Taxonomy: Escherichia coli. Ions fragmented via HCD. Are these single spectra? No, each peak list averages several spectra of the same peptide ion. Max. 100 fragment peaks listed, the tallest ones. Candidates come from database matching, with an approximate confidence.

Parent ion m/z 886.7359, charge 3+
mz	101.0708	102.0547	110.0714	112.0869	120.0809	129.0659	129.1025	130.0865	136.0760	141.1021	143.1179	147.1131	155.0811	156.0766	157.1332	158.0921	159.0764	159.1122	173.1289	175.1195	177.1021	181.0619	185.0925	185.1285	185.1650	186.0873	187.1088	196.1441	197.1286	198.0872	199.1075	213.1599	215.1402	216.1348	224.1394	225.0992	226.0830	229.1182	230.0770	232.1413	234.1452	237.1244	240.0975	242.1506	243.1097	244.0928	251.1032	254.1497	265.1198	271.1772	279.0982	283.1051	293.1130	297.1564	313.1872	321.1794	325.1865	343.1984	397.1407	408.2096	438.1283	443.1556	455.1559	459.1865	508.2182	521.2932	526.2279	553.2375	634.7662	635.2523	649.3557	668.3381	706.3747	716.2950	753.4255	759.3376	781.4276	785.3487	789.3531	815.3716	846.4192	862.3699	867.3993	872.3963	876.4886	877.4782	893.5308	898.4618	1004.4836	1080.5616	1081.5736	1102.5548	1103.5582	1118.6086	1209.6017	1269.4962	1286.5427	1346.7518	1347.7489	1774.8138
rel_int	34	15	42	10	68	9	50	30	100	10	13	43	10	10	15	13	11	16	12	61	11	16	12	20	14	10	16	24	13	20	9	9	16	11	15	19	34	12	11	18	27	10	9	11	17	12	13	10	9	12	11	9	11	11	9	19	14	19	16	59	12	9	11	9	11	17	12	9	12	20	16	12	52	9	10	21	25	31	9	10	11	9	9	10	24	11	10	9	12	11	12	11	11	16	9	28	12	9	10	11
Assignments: 147.1131 = y1, 234.1452 = y2, 321.1794 = y3, 408.2096 = y4, 521.2932 = y5, 649.3557 = y7, 325.1865 = y7^2+, 706.3747 = y8, 876.4886 = y10, 1080.5616 = y12, 1209.6017 = y13, 243.1097 = b2, 1286.5427 = b13, 129.1025 = y1-H2O, 130.0865 = y1-NH3, 216.1348 = y2-H2O, 225.0992 = b2-H2O, 226.0830 = b2-NH3, 283.1051 = b3-NH3, 397.1407 = b4-H2O, 455.1559 = b5-NH3, 553.2375 = b6-H2O, 867.3993 = b10-H2O, 1269.4962 = b13-NH3, 101.0708 = a1, 186.0873 = internal-GGA, 230.0770 = internal-GDG, 242.1506 = internal-GAI, 102.0547 = E immonium, 120.0809 = F immonium, 136.0760 = Y immonium, 877.4782 = y10 isotope, 1081.5736 = y12 isotope
Peptide: QNGDGVGGSITYDYEGFGIGGAISSSK with a sodium ion in place of a proton (+21.982 Da) (unlocalised), 0.90
Protein match: Outer membrane porin C (ompC, P06996)
Species: Escherichia coli